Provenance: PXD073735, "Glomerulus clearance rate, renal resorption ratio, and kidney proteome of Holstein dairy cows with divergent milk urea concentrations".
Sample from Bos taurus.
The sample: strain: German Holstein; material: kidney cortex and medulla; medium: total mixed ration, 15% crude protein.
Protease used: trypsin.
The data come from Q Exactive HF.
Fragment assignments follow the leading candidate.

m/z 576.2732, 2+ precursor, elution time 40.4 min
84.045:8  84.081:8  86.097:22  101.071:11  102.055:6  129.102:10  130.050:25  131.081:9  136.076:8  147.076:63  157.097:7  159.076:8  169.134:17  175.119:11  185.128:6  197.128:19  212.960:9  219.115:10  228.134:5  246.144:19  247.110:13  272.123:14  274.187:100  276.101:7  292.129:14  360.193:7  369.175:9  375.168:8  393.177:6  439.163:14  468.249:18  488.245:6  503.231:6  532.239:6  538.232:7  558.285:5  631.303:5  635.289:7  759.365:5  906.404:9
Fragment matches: y1 147.08, y2 246.14, y3 393.18, b2 157.10, b3 272.12, b4 369.18, b5 468.25, b6 631.30, b7 759.37, b8 906.40, y1-NH3 130.05, y2-H2O 228.13, y3-H2O 375.17, y4-H2O 503.23, a2 129.10, internal PVY 360.19, internal YQM(ox) 439.16, internal VYQM(ox) 538.23, internal PVYQM(ox) 635.29, imm(Q-NH3) 84.05, imm(Q) 101.07, imm(Y) 136.08
Suggested sequence: VGDPVYQM(ox)VQ, 99%
Formula: C50H78N12O17S | Mass error: -0.9 ppm | Matched intensity: 50% | Source protein: Mitochondrial amidoxime reducing component 2 (MTARC2, Q1LZH1) | Position in protein: 327-336 | Taxon: Bos taurus | Neutral mass: 1150.532 Da | Order taken from the database: V1-G2